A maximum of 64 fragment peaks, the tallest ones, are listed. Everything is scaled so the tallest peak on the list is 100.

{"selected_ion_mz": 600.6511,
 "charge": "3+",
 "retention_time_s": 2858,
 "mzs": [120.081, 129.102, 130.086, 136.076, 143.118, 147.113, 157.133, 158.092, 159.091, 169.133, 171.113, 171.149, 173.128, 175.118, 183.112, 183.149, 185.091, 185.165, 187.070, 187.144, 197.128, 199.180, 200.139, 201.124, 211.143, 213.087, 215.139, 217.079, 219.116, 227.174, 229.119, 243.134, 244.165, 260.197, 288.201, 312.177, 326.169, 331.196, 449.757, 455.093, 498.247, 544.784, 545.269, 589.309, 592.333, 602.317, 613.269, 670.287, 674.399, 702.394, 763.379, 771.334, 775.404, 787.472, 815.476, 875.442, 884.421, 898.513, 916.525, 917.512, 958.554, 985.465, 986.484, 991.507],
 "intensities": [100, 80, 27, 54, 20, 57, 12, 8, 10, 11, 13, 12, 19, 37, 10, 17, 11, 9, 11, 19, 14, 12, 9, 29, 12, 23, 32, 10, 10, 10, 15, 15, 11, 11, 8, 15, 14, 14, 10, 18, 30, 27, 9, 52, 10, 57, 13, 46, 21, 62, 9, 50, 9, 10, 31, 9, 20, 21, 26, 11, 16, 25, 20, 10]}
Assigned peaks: 175.118 y1+ +R; 312.177 y2+ +H; 498.247 y4+ +GE; 613.269 y5+ +D; 670.287 y6+ +G; 771.334 y7+ +T; 884.421 y8+ +L; 985.465 y9+ +T; 589.309 b5+; 702.394 b6+ +L; 815.476 b7+ +L; 916.525 b8+ +T; 158.092 y1-NH3+; 898.513 b8-H2O+; 449.757 b8-H2O++; 674.399 a6+; 120.081 immonium F
Rank 1: RGDLFLLTLTGDGEHR (prob. 99%)
Monoisotopic mass: 1798.9326 Da; Intensity explained: 40%

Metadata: The sample was obtained from Arabidopsis thaliana. The enzyme used for digestion was trypsin. Fragmentation was carried out by HCD, with Orbitrap Exploris 480 as the instrument.